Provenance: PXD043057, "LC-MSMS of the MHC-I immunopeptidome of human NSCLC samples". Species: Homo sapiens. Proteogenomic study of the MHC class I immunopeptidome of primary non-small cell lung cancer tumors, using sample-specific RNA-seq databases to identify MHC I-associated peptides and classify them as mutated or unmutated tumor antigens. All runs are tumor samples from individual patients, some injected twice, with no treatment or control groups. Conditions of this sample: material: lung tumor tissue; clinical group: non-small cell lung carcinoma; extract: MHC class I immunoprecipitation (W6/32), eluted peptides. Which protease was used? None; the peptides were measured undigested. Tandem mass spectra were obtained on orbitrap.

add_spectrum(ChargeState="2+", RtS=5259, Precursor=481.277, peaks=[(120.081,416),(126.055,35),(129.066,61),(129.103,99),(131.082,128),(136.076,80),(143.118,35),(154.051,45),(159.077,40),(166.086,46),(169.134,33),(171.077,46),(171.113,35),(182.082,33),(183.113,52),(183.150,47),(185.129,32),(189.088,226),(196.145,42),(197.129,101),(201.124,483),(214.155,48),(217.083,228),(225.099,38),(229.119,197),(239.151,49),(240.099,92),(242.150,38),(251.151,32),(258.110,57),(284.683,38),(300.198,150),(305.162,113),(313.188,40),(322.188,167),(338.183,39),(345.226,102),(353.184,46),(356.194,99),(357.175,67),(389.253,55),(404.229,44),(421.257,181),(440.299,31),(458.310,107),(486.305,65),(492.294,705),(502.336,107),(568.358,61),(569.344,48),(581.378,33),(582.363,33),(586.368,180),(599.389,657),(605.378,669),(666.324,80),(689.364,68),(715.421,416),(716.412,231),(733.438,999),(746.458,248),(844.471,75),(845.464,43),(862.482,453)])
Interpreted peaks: immonium F (120.081), internal-AV-CO (143.118), y1 (166.086), internal-AV (171.113), internal-LA (185.129), a2 (201.124), internal-QL-CO (214.155), b2 (229.119), internal-EQ-H2O (240.099), internal-QL (242.150), internal-EQ (258.110), y2-NH3 (305.162), internal-QLA (313.188), y2 (322.188), b3 (357.175), y3-NH3 (404.229), y3 (421.257), internal-LAVR (440.299), y4 (492.294), y5 (605.378), y6-NH3 (716.412), y6 (733.438), y7-H2O (844.471), y7 (862.482)
Top hit: VEQLAVRF, 99%
PTMs: none
Matched intensity: 56%
Backbone bonds with an ion: 7 of 7
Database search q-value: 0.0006
Residues the ladder does not order: none